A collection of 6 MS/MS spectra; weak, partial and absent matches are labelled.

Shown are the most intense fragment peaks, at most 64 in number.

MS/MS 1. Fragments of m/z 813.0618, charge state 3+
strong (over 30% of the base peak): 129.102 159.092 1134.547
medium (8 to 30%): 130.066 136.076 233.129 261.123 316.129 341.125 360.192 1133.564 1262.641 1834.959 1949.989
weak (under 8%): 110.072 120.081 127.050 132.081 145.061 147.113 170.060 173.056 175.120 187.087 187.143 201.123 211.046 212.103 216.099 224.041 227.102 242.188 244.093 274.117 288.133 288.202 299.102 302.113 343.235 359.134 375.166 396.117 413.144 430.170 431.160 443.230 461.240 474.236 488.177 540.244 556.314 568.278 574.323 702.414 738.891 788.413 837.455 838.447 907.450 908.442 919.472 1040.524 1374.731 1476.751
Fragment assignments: 175.120: y(1); 288.202: y(2); 908.442: y(7); 1134.547: y(9); 1262.641: y(10); 1476.751: y(12); 738.891: y(12)²⁺; 788.413: y(13)²⁺; 1949.989: y(16); 173.056: b(2); 359.134: b(3); 488.177: b(4); 341.125: b(3)-H2O; 145.061: a(2); 201.123: int VT; 212.103: int NP; 216.099: int EN-CO; 227.102: int PE; 233.129: int PY-CO; 242.188: int LK; 244.093: int EN; 261.123: int PY; 274.117: int DW-CO; 288.133: int WE-CO; 302.113: int DW; 316.129: int WE; 343.235: int TLK; 360.192: int PYV; 375.166: int NPY; 430.170: int WEN; 461.240: int PYVT; 474.236: int NPYV; 574.323: int PYVTL; 702.414: int PYVTLK; 136.076: Y immonium; 159.092: W immonium
Proposed peptides: {"GDWENPYVTLKPEYEAQQ(deam)IR": 0.55, "GDWENPYVTLKPEYEAQ(deam)QIR": 0.40}
Positional isomers that this scan does not fully resolve.
Source protein: Isoleucine--tRNA ligase (ileS, Q45477) | Species: Bacillus subtilis

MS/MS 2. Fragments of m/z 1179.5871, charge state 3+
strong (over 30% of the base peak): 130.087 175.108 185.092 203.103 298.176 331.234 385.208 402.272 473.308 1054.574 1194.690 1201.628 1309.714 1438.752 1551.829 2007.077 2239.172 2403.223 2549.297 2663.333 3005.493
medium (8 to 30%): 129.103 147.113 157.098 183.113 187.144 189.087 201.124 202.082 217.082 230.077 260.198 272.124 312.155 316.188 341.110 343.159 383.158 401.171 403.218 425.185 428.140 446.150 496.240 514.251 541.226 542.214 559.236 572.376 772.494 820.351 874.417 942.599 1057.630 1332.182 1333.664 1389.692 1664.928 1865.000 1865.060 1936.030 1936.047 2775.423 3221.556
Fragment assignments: 147.113: y(1); 260.198: y(2); 331.234: y(3); 402.272: y(4); 473.308: y(5); 572.376: y(6); 772.494: y(8); 942.599: y(10); 1057.630: y(11); 1194.690: y(12); 1309.714: y(13); 1438.752: y(14); 1551.829: y(15); 1664.928: y(16); 1865.000: y(18); 1936.047: y(19); 2007.077: y(20); 1054.574: y(21)²⁺; 2239.172: y(22); 1201.628: y(23)²⁺; 2549.297: y(24); 2663.333: y(25); 1332.182: y(25)²⁺; 3005.493: y(28); 3221.556: y(30); 203.103: b(2); 316.188: b(3); 403.218: b(4); 874.417: b(8); 129.103: y(1)-H2O; 130.087: y(1)-NH3; 185.092: b(2)-H2O; 298.176: b(3)-H2O; 385.208: b(4)-H2O; 514.251: b(5)-H2O; 175.108: a(2); 183.113: int IS-H2O; 189.087: int SE-CO; 201.124: int IS; 202.082: int N(deam)N-CO; 217.082: int SE; 230.077: int N(deam)N; 272.124: int AAE; 343.159: int N(deam)NL; 425.185: int NFY; 446.150: int SEN(deam)N
Proposed peptides: {"TTISEN(deam)NLNFYMTAAAELLEDHDAVTVVAAAIK": 0.65, "TTISENN(deam)LNFYMTAAAELLEDHDAVTVVAAAIK": 0.30}
Positional isomers that this scan does not fully resolve.
Source protein: DEAD-box ATP-dependent RNA helicase CshA (cshA, P96614) | Species: Bacillus subtilis

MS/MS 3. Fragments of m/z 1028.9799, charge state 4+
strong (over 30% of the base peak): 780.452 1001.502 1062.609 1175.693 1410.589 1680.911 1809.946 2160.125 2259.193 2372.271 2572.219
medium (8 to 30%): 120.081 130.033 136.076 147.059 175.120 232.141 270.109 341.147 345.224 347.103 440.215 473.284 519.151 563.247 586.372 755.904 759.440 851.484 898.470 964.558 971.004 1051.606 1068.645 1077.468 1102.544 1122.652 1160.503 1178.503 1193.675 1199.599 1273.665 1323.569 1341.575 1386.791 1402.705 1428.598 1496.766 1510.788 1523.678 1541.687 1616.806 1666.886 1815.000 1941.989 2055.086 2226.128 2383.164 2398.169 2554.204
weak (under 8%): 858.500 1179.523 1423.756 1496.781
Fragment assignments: 175.120: y(1); 232.141: y(2); 345.224: y(3); 473.284: y(4); 586.372: y(5); 780.452: y(7); 851.484: y(8); 964.558: y(9); 1051.606: y(10); 1122.652: y(11); 1193.675: y(12); 1423.756: y(14); 1510.788: y(15); 755.904: y(15)²⁺; 1680.911: y(17); 1809.946: y(18); 971.004: y(19)²⁺; 2226.128: y(22); 2398.169: y(24); 1199.599: y(24)²⁺; 2572.219: y(25); 563.247: b(5); 1077.468: b(9); 1178.503: b(10); 1341.575: b(11); 1428.598: b(12); 1541.687: b(13); 2554.204: y(25)-H2O; 1160.503: b(10)-H2O; 1323.569: b(11)-H2O; 1410.589: b(12)-H2O; 1523.678: b(13)-H2O; 347.103: int C[+71.0371]GD; 120.081: F immonium; 136.076: Y immonium
Proposed peptides: {"DSFNVVDHYTYSIC[+71.0371]GDGDLMEGISSE[+14.0157]AASLAGHLQLGR": 0.35, "another sequence or form": 0.65}

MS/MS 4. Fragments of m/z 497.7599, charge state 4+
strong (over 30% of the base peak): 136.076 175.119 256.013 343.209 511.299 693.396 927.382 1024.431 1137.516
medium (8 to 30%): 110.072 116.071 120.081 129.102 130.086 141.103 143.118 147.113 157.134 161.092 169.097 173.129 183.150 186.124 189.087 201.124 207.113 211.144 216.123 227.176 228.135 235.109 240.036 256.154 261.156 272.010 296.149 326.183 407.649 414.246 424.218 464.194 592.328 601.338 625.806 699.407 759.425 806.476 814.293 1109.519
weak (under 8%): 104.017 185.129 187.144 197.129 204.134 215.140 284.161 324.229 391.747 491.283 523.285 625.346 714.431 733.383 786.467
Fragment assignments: 175.119: y(1); 343.209: y(3); 414.246: y(4); 511.299: y(5); 256.154: y(5)²⁺; 625.346: y(6); 814.293: b(6); 407.649: b(6)²⁺; 927.382: b(7); 464.194: b(7)²⁺; 1024.431: b(8); 1137.516: b(9); 625.806: b(10)²⁺; 326.183: y(3)-NH3; 1109.519: a(9); 141.103: int PA-CO; 169.097: int PA; 183.150: int IP-CO; 211.144: int IP; 227.176: int II; 228.135: int LN; 324.229: int IPI; 110.072: H immonium; 136.076: Y immonium
Proposed peptides: {"YC[+71.0371]HSHDIPIILNPAPAR": 0.90}
Source protein: Ribokinase (rbsK, P36945) | Species: Bacillus subtilis

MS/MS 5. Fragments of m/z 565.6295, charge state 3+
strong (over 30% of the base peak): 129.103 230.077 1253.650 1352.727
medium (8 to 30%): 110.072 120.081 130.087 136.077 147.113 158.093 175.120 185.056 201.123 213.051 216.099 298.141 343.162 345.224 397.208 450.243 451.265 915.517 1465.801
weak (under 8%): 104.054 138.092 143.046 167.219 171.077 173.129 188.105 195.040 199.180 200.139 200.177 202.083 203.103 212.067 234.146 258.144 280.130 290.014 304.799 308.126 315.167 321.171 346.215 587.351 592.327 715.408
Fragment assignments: none made
Proposed peptides: no confident match

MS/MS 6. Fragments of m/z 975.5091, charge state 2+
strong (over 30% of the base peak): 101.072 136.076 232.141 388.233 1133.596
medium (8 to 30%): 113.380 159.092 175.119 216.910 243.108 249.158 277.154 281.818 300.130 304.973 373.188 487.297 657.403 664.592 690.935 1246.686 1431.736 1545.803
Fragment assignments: 175.119: y(1); 232.141: y(2); 388.233: y(4); 487.297: y(5); 657.403: y(7); 1133.596: y(11); 1246.686: y(12); 1431.736: y(14); 1545.803: y(15); 277.154: b(2); 249.158: a(2); 243.108: int QN; 300.130: int QNG; 101.072: Q immonium; 136.076: Y immonium
Proposed peptides: {"LYQNGQIGE(me)EFAVVGVGR": 0.45, "LYQNGQIGEE(me)FAVVGVGR": 0.45}
Positional isomers that this scan does not fully resolve.
Source protein: Glucose-6-phosphate 1-dehydrogenase (zwf, P54547) | Species: Bacillus subtilis

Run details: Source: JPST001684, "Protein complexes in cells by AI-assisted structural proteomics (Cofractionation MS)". organism=Bacillus subtilis subsp. subtilis str. 168. The study maps protein–protein interactions in Bacillus subtilis by combining in-cell crosslinking MS, co-fractionation MS and AlphaFold-Multimer structure prediction. In this co-fractionation dataset, lysates of cells crosslinked in vivo with DSSO and of untreated cells (three replicates each) were separated by size exclusion chromatography and fractions analysed by label-free LC-MS/MS to compare co-elution profiles. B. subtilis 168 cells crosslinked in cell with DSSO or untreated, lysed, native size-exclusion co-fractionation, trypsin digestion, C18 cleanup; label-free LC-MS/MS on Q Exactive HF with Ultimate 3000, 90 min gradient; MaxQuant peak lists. The peptides come from proteins digested with trypsin.